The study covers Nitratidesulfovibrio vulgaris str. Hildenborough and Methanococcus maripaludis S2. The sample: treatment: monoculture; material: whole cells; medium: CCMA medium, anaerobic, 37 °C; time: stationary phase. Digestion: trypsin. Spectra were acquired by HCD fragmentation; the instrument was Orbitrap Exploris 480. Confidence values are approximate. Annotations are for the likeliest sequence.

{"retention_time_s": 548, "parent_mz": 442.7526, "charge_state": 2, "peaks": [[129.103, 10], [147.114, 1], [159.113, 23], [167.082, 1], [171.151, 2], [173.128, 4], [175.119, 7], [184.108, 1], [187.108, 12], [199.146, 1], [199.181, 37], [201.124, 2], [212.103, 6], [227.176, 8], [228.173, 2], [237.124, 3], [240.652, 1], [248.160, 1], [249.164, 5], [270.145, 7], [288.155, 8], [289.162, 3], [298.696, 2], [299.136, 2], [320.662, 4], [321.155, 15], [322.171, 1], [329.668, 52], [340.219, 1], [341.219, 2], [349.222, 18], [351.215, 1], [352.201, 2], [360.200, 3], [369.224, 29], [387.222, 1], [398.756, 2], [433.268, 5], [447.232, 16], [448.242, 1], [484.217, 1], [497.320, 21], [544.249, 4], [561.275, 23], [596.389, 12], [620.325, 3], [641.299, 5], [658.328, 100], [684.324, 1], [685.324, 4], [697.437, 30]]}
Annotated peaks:
175.119 → y(1)
289.162 → y(2)
360.200 → y(3)
447.232 → y(4)
561.275 → y(5)
658.328 → y(6)
329.668 → y(6) 2+
227.176 → b(2)
544.249 → y(5)-NH3
641.299 → y(6)-NH3
320.662 → y(6)-H2O 2+
321.155 → y(6)-NH3 2+
199.181 → a(2)
184.108 → int(PN-CO)
212.103 → int(PN)
299.136 → int(PNS)
484.217 → int(PNSAN)
Putative peptide: IIPNSANR 0.99
Modified residues: none; Molecular formula: C37H65N13O12; Calculated monoisotopic mass: 883.4876 Da; Share of listed intensity explained: 57%; Bonds covered: 6 of 7; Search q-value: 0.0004; Protein match: Cell division protein FtsZ (ftsz2, Q6LX52); Location: 347-354; Organism: Methanococcus maripaludis; Neutral mass: 883.491 Da
Likely co-fragmented peptide: SVTVKPPR, 2+, precursor 442.27. Ions: b(2) 187.108, b(3) 288.155, y(3) 369.224, b(4) 387.222, y(4) 497.320, y(5) 596.389, y(6) 697.437